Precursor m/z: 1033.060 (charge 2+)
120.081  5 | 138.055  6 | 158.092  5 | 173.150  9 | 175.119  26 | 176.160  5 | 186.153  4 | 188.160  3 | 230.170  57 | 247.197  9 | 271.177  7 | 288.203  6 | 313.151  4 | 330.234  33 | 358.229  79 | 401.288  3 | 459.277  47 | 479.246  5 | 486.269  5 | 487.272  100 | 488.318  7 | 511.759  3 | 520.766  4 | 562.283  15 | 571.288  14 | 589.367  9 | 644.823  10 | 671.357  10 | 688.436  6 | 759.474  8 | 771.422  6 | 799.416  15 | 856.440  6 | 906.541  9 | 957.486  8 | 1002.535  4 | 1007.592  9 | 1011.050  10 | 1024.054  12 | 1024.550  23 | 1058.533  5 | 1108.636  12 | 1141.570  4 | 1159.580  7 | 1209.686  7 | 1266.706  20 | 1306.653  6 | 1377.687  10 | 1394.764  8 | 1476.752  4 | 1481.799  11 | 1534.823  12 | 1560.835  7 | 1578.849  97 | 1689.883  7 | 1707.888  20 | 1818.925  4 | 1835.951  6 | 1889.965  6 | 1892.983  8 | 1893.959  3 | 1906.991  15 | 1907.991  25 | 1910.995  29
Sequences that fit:
  (tmt)-QEPSQGTTTFAVTSILR (near certain)
Share of listed intensity explained: 77% | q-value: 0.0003 | Species: Homo sapiens | Order taken from the database: none
What each peak is:
120.081  5 (F immonium) | 138.055  6 (n/a) | 158.092  5 (y1-NH3) | 173.150  9 (n/a) | 175.119  26 (y1) | 176.160  5 (n/a) | 186.153  4 (n/a) | 188.160  3 (n/a) | 230.170  57 (cleaved tag) | 247.197  9 (n/a) | 271.177  7 (y2-NH3) | 288.203  6 (y2) | 313.151  4 (PSQ internal) | 330.234  33 (a1) | 358.229  79 (b1) | 401.288  3 (y3) | 459.277  47 (a2) | 479.246  5 (n/a) | 486.269  5 (n/a) | 487.272  100 (b2) | 488.318  7 (y4) | 511.759  3 (n/a) | 520.766  4 (n/a) | 562.283  15 (n/a) | 571.288  14 (n/a) | 589.367  9 (y5) | 644.823  10 (n/a) | 671.357  10 (b4) | 688.436  6 (y6) | 759.474  8 (y7) | 771.422  6 (a5) | 799.416  15 (b5) | 856.440  6 (b6) | 906.541  9 (y8) | 957.486  8 (b7) | 1002.535  4 (n/a) | 1007.592  9 (y9) | 1011.050  10 (n/a) | 1024.054  12 (precursor-H2O++) | 1024.550  23 (precursor-NH3++) | 1058.533  5 (b8) | 1108.636  12 (y10) | 1141.570  4 (b9-H2O) | 1159.580  7 (b9) | 1209.686  7 (y11) | 1266.706  20 (y12) | 1306.653  6 (b10) | 1377.687  10 (b11) | 1394.764  8 (y13) | 1476.752  4 (b12) | 1481.799  11 (y14) | 1534.823  12 (n/a) | 1560.835  7 (y15-H2O) | 1578.849  97 (y15) | 1689.883  7 (y16-H2O) | 1707.888  20 (y16) | 1818.925  4 (n/a) | 1835.951  6 (n/a) | 1889.965  6 (n/a) | 1892.983  8 (n/a) | 1893.959  3 (n/a) | 1906.991  15 (n/a) | 1907.991  25 (n/a) | 1910.995  29 (n/a)

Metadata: Organism: Homo sapiens. Sample conditions: material: lung tissue; clinical group: never-smoker lung adenocarcinoma without EGFR or ALK alteration; extract: tryptic peptides, high-pH reversed-phase fraction, global proteome; fraction: 20. Proteins were digested with trypsin. Instrument used: Q Exactive. Fragmentation used: HCD.